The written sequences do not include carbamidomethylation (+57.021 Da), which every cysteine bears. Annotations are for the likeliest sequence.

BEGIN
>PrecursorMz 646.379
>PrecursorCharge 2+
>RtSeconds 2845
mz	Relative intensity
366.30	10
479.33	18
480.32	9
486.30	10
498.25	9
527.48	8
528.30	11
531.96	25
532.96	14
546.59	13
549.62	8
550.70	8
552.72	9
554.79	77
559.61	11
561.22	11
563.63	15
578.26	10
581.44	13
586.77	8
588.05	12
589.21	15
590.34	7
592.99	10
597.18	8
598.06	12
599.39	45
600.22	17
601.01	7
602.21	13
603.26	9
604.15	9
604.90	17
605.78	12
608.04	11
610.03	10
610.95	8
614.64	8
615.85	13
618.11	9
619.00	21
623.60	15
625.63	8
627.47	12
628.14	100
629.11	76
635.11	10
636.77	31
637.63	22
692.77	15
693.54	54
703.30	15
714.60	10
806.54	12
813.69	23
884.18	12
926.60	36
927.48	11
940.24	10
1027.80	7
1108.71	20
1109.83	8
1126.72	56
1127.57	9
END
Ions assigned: 366.30 [y3+] | 479.33 [y4+] | 486.30 [b5+] | 578.26 [y5+] | 581.44 [b6-H2O+] | 599.39 [b6+] | 600.22 [b6+ isotope] | 693.54 [y6+] | 806.54 [y7+] | 926.60 [b9+] | 927.48 [b9+ isotope] | 1027.80 [b10+] | 1108.71 [b11-H2O+] | 1109.83 [b11-H2O+ isotope] | 1126.72 [b11+] | 1127.57 [b11+ isotope]
Best candidate: TASLLIDVITVF (almost certain, 99%)
Chemical formula: C61H102N12O18; Theoretical neutral mass: 1290.7435 Da; Organism: Homo sapiens

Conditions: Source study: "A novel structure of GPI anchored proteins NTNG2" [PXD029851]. Taxonomy: Homo sapiens. Recorded for this sample: strain: Expi293F; material: purified protein from PI-PLC-released cell supernatant; genotype: transient expression of HA-NTNG2; extract: HA affinity purification, in-gel chymotrypsin digest. Proteolysis: chymotrypsin. MS instrument: LTQ Orbitrap Velos. Low-resolution MS/MS; allow 0.5 m/z on fragment masses.